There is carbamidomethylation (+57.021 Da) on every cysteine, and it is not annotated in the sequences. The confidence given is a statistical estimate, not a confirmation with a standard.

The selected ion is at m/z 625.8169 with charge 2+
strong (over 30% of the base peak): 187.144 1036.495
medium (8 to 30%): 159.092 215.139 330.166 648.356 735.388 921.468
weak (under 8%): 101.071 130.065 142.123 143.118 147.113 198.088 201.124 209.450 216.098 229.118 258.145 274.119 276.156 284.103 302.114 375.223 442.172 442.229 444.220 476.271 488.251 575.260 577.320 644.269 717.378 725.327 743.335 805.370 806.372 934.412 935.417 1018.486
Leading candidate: TLDWSATTVEK
Est. probability: 99%
Molecular formula: C55H87N13O20
Mass error: +0.2 ppm
Bonds covered: 9 of 10
From protein: Glutamine--fructose-6-phosphate aminotransferase [isomerizing] (glmS, P72720)
Protein positions: 243-253
Observed mass: 1249.619 Da
Stretches of unproven order: T1-L2
Marked peaks:
- y1, 147.11
- y2, 276.16
- y3, 375.22
- y4, 476.27
- y5, 577.32
- y6, 648.36
- y7, 735.39
- y8, 921.47
- y9, 1036.50
- b2, 215.14
- b3, 330.17
- y2-H2O, 258.15
- y7-H2O, 717.38
- y9-H2O, 1018.49
- a2, 187.14
- int. TV, 201.12
- int. LD, 229.12
- int. WS, 274.12
- int. DW, 302.11
- immonium W, 159.09

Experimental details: The material is from Synechocystis sp. PCC 6803 substr. GT-I. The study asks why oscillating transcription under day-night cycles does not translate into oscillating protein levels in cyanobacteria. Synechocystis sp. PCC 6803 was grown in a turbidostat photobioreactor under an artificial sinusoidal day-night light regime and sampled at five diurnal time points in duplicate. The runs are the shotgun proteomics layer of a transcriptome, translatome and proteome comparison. The sample: strain: PCC 6803 substrain GT-I; material: cells; medium: BG-11; setting: turbidostat photobioreactor, artificial day-night light regime, 7% CO2. The protein sample was treated with trypsin for digestion. Instrument and fragmentation method: Q Exactive HF, HCD.